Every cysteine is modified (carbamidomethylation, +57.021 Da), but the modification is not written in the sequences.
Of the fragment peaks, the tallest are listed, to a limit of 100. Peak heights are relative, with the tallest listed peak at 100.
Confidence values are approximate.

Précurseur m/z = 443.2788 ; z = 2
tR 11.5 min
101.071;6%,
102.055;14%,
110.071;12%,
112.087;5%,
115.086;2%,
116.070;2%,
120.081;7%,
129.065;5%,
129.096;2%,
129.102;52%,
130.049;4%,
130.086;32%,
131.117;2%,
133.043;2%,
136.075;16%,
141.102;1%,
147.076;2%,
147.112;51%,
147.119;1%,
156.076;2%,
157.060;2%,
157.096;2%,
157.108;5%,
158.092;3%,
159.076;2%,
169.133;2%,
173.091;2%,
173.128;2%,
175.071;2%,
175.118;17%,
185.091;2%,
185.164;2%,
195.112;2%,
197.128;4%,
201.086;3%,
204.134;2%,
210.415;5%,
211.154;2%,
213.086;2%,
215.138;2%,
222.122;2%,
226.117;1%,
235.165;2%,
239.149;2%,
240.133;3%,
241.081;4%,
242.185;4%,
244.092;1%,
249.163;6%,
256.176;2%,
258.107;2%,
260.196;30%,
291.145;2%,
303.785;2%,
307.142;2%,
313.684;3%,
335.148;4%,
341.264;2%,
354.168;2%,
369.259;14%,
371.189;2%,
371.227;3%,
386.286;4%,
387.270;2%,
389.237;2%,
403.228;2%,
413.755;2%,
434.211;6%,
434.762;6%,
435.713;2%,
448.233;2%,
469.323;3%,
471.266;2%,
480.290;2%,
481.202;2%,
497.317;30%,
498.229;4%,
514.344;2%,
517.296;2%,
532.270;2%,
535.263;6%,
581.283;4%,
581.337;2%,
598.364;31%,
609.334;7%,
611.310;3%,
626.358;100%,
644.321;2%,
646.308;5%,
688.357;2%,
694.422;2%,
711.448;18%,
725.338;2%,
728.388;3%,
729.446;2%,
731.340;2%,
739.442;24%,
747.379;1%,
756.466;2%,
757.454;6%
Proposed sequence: RVIQELK
Estimated confidence: very high
Modified residues: none; Theoretical neutral mass: 884.5444 Da; Mass error: -1.5 ppm; Share of listed intensity explained: 68%; Bonds covered: 6 of 6; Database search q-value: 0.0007
Labelled peaks:
mz,ion
147.11,y1
260.20,y2
389.24,y3
517.30,y4
729.45,y6
256.18,b2
369.26,b3
497.32,b4
249.16,b4++
626.36,b5
313.68,b5++
739.44,b6
129.10,y1-H2O
130.09,y1-NH3
242.19,y2-H2O
371.23,y3-H2O
239.15,b2-NH3
480.29,b4-NH3
609.33,b5-NH3
341.26,a3
469.32,a4
598.36,a5
711.45,a6
434.76,precursor-NH3++
258.11,int QE
371.19,int IQE
101.07,imm(Q)
102.06,imm(E)
112.09,imm(R-NH3)
Apparently also in the isolation window: RPEDIVR/2 at m/z 442.75, with y1 175.12, y3 387.27, b4 498.23, b5 611.31, y6 728.39

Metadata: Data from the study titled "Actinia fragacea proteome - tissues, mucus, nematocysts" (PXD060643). Sampled organism(s): Actinia fragacea. Sample details: extract: SDT buffer protein extract, trypsin digest. The protein sample was treated with trypsin for digestion. Spectra were acquired by HCD fragmentation; the instrument was Q Exactive HF.